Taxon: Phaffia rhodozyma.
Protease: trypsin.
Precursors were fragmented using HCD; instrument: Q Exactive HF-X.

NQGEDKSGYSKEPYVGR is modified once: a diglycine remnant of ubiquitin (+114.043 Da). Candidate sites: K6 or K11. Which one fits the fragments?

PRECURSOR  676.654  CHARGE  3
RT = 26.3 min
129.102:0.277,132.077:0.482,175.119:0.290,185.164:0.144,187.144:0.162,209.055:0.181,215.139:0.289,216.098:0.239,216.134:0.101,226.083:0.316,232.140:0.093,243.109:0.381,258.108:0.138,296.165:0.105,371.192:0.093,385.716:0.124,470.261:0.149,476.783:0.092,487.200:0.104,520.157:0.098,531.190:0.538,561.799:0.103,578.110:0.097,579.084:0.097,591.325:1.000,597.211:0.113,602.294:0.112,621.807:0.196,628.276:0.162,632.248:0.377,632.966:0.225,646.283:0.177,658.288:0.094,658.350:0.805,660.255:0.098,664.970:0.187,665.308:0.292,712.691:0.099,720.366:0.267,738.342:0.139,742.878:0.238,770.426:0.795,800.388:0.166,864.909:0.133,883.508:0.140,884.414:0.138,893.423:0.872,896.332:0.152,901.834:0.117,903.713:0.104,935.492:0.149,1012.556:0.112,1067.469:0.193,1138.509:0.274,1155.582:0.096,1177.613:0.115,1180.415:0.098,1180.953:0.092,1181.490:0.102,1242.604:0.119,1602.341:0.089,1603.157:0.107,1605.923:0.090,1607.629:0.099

The assignment to K6 agrees with y11 2+ at 621.807, y8 at 935.492 and y11 at 1242.604, while the assignment to K11 does not. NQGEDK(gg)SGYSKEPYVGR, with K6 as the site.

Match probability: 0.99
Fragment assignments: [(175.12, "y1"), (232.14, "y2"), (591.33, "y5"), (296.17, "y5 2+"), (720.37, "y6"), (935.49, "y8"), (1155.58, "y10"), (1242.60, "y11"), (621.81, "y11 2+"), (742.88, "y12 2+"), (800.39, "y13 2+"), (864.91, "y14 2+"), (893.42, "y15 2+"), (243.11, "b2"), (884.41, "y15-H2O 2+"), (226.08, "b2-NH3"), (646.28, "b11-NH3 2+")]